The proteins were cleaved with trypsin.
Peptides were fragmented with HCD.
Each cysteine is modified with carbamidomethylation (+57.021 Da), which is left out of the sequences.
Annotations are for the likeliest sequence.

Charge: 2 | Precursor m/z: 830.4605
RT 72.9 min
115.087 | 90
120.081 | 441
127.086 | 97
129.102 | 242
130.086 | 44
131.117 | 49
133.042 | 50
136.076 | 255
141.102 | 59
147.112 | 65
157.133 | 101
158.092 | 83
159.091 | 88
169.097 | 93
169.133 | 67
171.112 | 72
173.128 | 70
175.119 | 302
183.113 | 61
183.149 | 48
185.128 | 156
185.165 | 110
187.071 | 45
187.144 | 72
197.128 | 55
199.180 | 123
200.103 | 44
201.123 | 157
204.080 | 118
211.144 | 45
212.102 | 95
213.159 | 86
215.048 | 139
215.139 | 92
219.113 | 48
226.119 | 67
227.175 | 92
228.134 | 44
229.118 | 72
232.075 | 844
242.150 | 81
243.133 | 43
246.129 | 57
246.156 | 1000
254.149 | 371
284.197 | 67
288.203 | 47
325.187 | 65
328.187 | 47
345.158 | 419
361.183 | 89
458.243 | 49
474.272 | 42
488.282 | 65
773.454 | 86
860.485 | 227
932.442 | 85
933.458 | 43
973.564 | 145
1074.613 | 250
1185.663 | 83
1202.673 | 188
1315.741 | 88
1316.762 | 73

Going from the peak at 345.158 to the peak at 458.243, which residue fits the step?
Here the gap is 113.085, a match for leucine or isoleucine (L/I) with its residue mass of 113.084.

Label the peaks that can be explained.
y1: 175.119
y2: 246.156
y3: 361.183
y7: 773.454
y8: 860.485
y9: 973.564
y10: 1074.613
y11: 1202.673
b2: 232.075
b3: 345.158
b4: 458.243
y1-17: 158.092
a2: 204.080
int(LS-28): 173.128
int(LS-18): 183.113
int(LV-28): 185.165
int(DA): 187.071
int(TL-28): 187.144
int(TL-18): 197.128
int(LL-28): 199.180
int(LS): 201.123
int(LV): 213.159
int(TL): 215.139
int(LL): 227.175
int(LD): 229.118
int(LQ): 242.150
int(VLD): 328.187
imm(C(cam)): 133.042

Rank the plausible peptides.
ACLLQTLSSLVLDAR
Certainty: near certain